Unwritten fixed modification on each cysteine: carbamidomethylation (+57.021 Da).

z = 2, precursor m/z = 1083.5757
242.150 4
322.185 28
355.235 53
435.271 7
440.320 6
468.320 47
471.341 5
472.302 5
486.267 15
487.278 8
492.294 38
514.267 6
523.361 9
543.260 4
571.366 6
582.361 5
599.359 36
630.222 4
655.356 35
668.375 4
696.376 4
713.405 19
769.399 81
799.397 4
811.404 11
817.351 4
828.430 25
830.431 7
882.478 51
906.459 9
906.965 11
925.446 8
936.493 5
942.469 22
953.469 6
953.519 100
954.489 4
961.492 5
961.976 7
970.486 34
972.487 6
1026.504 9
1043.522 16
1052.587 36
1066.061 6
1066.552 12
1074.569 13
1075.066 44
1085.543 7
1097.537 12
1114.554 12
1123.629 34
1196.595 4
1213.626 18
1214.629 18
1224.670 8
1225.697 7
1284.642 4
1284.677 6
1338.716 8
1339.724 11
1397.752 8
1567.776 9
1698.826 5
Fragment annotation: {"322.185": "y2", "435.271": "y3", "492.294": "y4", "655.356": "y5", "769.399": "y6", "882.478": "y7", "953.519": "y8", "1052.587": "y9", "1123.629": "y10", "1224.670": "y11", "1338.716": "y12", "1567.776": "y14", "1698.826": "y15", "906.459": "y16^2", "970.486": "y17^2", "355.235": "b3", "468.320": "b4", "599.359": "b5", "713.405": "b6", "828.430": "b7", "942.469": "b8", "1043.522": "b9", "1114.554": "b10", "1213.626": "b11", "1284.677": "b12", "1397.752": "b13", "936.493": "y8-NH3", "961.492": "y17-H2O^2", "961.976": "y17-NH3^2", "696.376": "b6-NH3", "811.404": "b7-NH3", "925.446": "b8-NH3", "1026.504": "b9-NH3", "1097.537": "b10-NH3", "1196.595": "b11-NH3", "440.320": "a4", "571.366": "a5", "1074.569": "precursor-H2O^2", "1075.066": "precursor-NH3^2", "242.150": "internal LQ", "906.965": "y16^2 13C", "1214.629": "b11 13C", "1339.724": "y12 13C"}
Proposed peptide: LLQLMNDNTAVALNYGIFR
Estimated confidence: secure, 99%
PTMs: none
Chemical formula: C97H156N26O28S
Theoretical neutral mass: 2165.1303 Da
Intensity explained: 87%
Backbone bonds with an ion: 16 of 18
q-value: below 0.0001
Neutral mass: 2165.137 Da

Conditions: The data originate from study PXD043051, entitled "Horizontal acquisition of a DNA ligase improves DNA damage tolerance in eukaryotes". The sample derives from Adineta vaga. The sample: material: whole animal soluble protein extract. Enzyme: trypsin. Acquisition was done on timsTOF Pro.